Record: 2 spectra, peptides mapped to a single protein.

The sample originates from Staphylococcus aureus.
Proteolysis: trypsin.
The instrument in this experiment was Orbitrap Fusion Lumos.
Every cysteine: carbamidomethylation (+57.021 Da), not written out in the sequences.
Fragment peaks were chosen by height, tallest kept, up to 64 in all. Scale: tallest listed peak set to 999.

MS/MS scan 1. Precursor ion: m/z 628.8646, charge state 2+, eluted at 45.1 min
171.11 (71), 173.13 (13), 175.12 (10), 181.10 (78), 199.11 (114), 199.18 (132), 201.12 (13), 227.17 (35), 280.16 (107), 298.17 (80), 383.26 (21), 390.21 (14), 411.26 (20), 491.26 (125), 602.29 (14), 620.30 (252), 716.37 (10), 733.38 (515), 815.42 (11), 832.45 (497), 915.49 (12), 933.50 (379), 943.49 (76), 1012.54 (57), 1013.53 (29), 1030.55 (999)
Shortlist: {"LIPTVIETTNR": 0.99}
Explained peaks:
- int(PT-CO), 171.11
- int(TV-CO), 173.13
- y1+, 175.12
- int(PT-H2O), 181.10
- int(PT), 199.11
- a2+, 199.18
- int(TV), 201.12
- b2+, 227.17
- int(PTV-H2O), 280.16
- int(PTV), 298.17
- y3+, 390.21
- int(IPTV), 411.26
- y4+, 491.26
- y5-H2O+, 602.29
- y5+, 620.30
- y6+, 733.38
- y7-NH3+, 815.42
- y7+, 832.45
- y8-H2O+, 915.49
- y8+, 933.50
- y9-H2O+, 1012.54
- y9-NH3+, 1013.53
- y9+, 1030.55

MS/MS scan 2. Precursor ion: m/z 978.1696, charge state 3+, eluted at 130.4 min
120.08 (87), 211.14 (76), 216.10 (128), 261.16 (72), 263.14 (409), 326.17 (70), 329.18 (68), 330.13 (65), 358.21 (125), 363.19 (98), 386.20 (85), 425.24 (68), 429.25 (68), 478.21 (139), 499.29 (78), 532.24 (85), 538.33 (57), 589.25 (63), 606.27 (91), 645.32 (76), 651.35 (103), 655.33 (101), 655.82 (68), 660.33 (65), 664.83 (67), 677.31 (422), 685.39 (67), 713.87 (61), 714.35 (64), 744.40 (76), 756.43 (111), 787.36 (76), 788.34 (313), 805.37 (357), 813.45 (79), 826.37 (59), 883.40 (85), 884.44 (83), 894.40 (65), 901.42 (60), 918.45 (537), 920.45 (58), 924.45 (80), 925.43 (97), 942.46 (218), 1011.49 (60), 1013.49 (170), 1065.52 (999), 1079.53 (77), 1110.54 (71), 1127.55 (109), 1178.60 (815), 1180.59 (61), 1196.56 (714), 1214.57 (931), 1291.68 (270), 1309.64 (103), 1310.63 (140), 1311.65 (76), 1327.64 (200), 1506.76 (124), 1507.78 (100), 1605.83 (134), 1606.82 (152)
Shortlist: {"LGSQIDDNVANSIVSQLLFLQAQDSEK": 0.99}
Explained peaks:
- Imm-F, 120.08
- int(SQ), 216.10
- int(LF), 261.16
- int(SQI), 329.18
- a4+, 358.21
- y3+, 363.19
- b4+, 386.20
- y4+, 478.21
- b5+, 499.29
- y5-NH3+, 589.25
- y5+, 606.27
- y6+, 677.31
- y7-H2O+, 787.36
- y7-NH3+, 788.34
- y7+, 805.37
- b8-NH3+, 826.37
- y8-NH3+, 901.42
- y8+, 918.45
- b9-H2O+, 924.45
- b9-NH3+, 925.43
- b9+, 942.46
- b10+, 1013.49
- y9+, 1065.52
- b11+, 1127.55
- y10+, 1178.60
- b12-H2O+, 1196.56
- b12+, 1214.57
- y11+, 1291.68
- b13-H2O+, 1309.64
- b13-NH3+, 1310.63
- b13+, 1327.64
- y13+, 1506.76
- y14+, 1605.83

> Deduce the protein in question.
ATP-dependent Clp protease proteolytic subunit (clpP, P63785).

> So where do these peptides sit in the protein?
LIPTVIETTNR (3-13), LGSQIDDNVANSIVSQLLFLQAQDSEK (32-58).

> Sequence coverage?
38 of 195 residues (19%).